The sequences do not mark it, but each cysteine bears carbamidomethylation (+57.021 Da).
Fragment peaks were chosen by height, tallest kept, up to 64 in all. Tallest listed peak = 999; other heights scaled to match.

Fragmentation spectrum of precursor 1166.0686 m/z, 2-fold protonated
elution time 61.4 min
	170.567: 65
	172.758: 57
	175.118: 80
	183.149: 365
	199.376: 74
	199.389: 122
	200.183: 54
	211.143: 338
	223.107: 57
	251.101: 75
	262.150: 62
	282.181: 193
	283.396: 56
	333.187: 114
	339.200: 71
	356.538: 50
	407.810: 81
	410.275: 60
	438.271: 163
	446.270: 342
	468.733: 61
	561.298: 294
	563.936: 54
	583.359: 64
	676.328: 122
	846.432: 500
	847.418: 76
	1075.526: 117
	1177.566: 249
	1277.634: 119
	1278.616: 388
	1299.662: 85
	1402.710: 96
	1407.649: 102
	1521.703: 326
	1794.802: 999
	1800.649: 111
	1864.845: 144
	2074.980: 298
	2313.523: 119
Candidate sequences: {"GVVPLAGTDNETTTQ(deam)GLDDLASR": "strong, 85%"}
PTMs: deamidation on Q15 | Formula: C96H159N27O40 | Intensity explained: 67% | Bonds covered: 12 of 22 | Measured neutral mass: 2330.123 Da
Assignments:
	170.567: 65 [?]
	172.758: 57 [?]
	175.118: 80 [y1]
	183.149: 365 [internal PL-CO]
	199.376: 74 [?]
	199.389: 122 [?]
	200.183: 54 [?]
	211.143: 338 [internal PL]
	223.107: 57 [?]
	251.101: 75 [?]
	262.150: 62 [y2]
	282.181: 193 [internal PLA]
	283.396: 56 [?]
	333.187: 114 [y3]
	339.200: 71 [internal PLAG]
	356.538: 50 [?]
	407.810: 81 [?]
	410.275: 60 [?]
	438.271: 163 [?]
	446.270: 342 [y4]
	468.733: 61 [?]
	561.298: 294 [y5]
	563.936: 54 [?]
	583.359: 64 [?]
	676.328: 122 [y6]
	846.432: 500 [y8]
	847.418: 76 [?]
	1075.526: 117 [?]
	1177.566: 249 [y11]
	1277.634: 119 [?]
	1278.616: 388 [y12]
	1299.662: 85 [?]
	1402.710: 96 [?]
	1407.649: 102 [y13]
	1521.703: 326 [y14]
	1794.802: 999 [y17]
	1800.649: 111 [?]
	1864.845: 144 [?]
	2074.980: 298 [?]
	2313.523: 119 [?]

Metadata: organism=Schistosoma mansoni. Sample details: material: esophageal fragment of adult worm; time: adult, 45 days after mouse infection. Digested with trypsin. Run on Q Exactive HF.